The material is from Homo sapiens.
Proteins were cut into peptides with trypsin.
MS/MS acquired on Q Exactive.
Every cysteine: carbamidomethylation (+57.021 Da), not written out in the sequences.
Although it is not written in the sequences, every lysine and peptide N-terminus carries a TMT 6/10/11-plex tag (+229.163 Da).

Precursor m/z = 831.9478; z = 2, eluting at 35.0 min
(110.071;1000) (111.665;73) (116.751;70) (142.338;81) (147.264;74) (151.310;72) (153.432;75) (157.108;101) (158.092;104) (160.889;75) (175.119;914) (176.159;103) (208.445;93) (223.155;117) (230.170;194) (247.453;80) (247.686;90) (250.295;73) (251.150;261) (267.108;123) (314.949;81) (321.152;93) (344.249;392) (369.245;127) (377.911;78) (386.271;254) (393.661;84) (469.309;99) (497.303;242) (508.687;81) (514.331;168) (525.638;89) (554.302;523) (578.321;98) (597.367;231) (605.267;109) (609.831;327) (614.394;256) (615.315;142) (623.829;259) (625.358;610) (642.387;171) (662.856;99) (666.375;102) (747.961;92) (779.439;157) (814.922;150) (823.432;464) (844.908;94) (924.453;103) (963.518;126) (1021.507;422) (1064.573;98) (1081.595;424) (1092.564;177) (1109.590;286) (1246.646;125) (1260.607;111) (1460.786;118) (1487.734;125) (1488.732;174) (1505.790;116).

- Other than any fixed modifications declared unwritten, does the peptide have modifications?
  Modifications to report: none.

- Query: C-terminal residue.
  The residue is arginine (R).

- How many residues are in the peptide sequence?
  Residues: 12.

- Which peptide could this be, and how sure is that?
  RQQPGPSEHIER (prob. 0.99)

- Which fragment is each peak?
  * 175.12 = y1
* 554.30 = y4
* 924.45 = y8
* 1021.51 = y9
* 386.27 = b1
* 514.33 = b2
* 642.39 = b3
* 1109.59 = b8
* 1246.65 = b9
* 623.83 = b9++
* 157.11 = y1-H2O
* 158.09 = y1-NH3
* 1260.61 = y11-NH3
* 497.30 = b2-NH3
* 625.36 = b3-NH3
* 779.44 = b5-NH3
* 963.52 = b7-NH3
* 1092.56 = b8-NH3
* 615.32 = b9-NH3++
* 614.39 = a3
* 1081.60 = a8
* 823.43 = parent-NH3++
* 223.16 = internal-HI-CO
* 251.15 = internal-HI
* 267.11 = internal-EH
* 605.27 = internal-PGPSEH
* 110.07 = imm H
* 230.17 = intact tag

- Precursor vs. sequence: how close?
  The error is +0.6 ppm relative to the theoretical m/z of 831.9473.

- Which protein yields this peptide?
  Vasodilator-stimulated phosphoprotein (VASP, P50552), residues 143 to 154.

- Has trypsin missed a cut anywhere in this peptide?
  The missed-cleavage count is 1, with no cut after R1.